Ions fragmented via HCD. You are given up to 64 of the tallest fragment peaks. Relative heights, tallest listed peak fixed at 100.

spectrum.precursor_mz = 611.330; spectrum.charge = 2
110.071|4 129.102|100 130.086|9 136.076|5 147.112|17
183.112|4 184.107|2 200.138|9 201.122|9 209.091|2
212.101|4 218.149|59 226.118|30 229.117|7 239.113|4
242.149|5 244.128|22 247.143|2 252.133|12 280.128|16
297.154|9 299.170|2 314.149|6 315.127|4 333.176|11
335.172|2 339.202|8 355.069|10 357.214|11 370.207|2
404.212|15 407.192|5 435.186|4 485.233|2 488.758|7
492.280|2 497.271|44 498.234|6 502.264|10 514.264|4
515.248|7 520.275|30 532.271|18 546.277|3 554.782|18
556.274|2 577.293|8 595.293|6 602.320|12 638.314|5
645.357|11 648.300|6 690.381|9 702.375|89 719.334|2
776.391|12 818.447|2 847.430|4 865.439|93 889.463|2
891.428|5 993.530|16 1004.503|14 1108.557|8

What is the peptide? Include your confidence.
LDKYGIQADAK - good

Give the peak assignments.
y1+ 147.112
y2+ 218.149
y3+ 333.176
y4+ 404.212
y5+ 532.271
y6+ 645.357
y7+ 702.375
y8+ 865.439
y9+ 993.530
y9++ 497.271
y10+ 1108.557
y10++ 554.782
b2+ 229.117
b3+ 357.214
b4+ 520.275
b5+ 577.293
b6+ 690.381
b9+ 1004.503
y1-H2O+ 129.102
y1-NH3+ 130.086
y2-H2O+ 200.138
y5-H2O+ 514.264
y5-NH3+ 515.248
y8-H2O+ 847.430
y9-NH3++ 488.758
b3-H2O+ 339.202
b4-H2O+ 502.264
a2+ 201.122
a4+ 492.280
precursor-H2O++ 602.320
internal-IQ 242.149
internal-DK 244.128
internal-GIQ 299.170
internal-QAD 315.127
internal-GIQA 370.207
internal-DKY 407.192
immonium Y 136.076

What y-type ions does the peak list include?
y1, y2, y3, y4, y5, y6, y7, y8, y9 and y10.

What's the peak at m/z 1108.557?
The peak at m/z 1108.557 is y10+: the last 10 residues (DKYGIQADAK), charge 1+.

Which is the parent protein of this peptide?
Fermitin family homolog 2 (FERMT2, Q96AC1), residues 79 to 89.

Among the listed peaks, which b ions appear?
b2, b3, b4, b5, b6 and b9.